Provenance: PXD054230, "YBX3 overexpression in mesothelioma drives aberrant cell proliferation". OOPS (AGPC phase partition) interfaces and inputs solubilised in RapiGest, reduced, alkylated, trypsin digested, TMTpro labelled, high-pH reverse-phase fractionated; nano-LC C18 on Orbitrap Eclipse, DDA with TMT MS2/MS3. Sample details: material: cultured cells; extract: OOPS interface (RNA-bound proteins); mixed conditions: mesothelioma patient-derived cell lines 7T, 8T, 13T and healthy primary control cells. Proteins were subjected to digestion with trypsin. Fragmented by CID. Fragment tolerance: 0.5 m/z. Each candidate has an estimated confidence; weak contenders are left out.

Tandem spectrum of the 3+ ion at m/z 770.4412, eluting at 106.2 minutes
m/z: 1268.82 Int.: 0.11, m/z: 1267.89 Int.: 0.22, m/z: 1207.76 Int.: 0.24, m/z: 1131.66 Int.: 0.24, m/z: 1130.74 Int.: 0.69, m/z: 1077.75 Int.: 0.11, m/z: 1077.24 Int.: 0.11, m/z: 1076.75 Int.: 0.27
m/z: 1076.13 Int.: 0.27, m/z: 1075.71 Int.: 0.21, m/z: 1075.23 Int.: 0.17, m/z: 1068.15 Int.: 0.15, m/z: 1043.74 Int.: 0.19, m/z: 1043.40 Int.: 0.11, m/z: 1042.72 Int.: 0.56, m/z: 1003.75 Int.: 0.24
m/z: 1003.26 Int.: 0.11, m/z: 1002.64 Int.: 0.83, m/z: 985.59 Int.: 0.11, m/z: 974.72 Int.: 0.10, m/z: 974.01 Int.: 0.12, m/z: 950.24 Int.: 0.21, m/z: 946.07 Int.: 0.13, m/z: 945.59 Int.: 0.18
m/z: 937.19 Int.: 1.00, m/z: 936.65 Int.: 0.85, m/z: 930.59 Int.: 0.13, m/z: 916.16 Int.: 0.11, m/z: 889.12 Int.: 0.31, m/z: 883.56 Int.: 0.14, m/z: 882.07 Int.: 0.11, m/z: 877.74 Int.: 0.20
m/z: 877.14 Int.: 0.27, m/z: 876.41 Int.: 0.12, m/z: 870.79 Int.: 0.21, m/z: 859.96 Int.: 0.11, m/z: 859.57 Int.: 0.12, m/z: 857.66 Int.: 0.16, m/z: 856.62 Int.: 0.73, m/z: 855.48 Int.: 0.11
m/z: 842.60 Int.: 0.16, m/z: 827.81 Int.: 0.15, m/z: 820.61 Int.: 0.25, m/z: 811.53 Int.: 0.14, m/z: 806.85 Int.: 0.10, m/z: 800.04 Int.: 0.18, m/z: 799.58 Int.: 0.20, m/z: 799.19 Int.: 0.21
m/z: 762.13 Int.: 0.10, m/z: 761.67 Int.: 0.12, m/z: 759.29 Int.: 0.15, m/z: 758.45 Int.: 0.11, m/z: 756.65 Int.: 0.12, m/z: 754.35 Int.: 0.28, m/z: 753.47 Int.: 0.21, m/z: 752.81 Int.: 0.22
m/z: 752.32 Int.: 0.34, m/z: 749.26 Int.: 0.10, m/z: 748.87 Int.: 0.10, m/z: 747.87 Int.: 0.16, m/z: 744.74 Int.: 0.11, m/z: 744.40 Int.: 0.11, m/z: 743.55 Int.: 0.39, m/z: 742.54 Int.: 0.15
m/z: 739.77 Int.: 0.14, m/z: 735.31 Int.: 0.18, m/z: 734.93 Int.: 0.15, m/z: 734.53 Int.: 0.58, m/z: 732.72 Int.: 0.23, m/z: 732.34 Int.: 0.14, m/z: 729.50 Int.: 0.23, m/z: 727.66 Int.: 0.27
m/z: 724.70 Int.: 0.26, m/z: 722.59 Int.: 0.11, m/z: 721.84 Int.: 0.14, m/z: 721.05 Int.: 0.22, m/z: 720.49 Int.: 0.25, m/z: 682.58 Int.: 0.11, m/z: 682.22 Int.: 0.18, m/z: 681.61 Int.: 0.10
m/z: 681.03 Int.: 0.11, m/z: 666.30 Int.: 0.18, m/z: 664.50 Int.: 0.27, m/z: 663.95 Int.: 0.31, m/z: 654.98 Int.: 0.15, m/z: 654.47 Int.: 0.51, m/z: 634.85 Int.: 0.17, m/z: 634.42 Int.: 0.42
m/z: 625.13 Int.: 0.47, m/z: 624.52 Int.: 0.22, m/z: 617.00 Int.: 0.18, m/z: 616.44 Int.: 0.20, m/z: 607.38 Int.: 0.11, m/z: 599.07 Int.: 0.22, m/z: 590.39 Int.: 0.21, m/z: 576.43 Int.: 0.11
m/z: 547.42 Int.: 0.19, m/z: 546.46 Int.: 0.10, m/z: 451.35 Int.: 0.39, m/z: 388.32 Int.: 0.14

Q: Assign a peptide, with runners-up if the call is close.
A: {"[TMTpro]-ELPVLWHQC[Carbamidomethyl]LLTLVQR": "99%"}

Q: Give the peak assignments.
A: 547.42: b2; 590.39: b7^2; 616.44: y5; 634.42: y10^2; 654.47: b8^2; 727.66: y11^2; 729.50: y6; 734.53: b9^2; 743.55: b4; 744.40: b4 isotope; 842.60: y7; 856.62: b5; 857.66: b5 isotope; 882.07: y14^2; 889.12: b12-18^2; 1002.64: y8; 1042.72: b6; 1068.15: b15^2; 1130.74: y9; 1131.66: y9 isotope

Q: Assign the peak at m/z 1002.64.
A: It is y8 at m/z 1002.64: the last 8 residues (CLLTLVQR), charge 1+.

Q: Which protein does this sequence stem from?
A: Bystin (BYSL, Q13895), residues 373 to 388.

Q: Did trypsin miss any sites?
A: No missed sites.

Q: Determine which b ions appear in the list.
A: b2, b4, b5, b6, b7, b8, b9 and b15.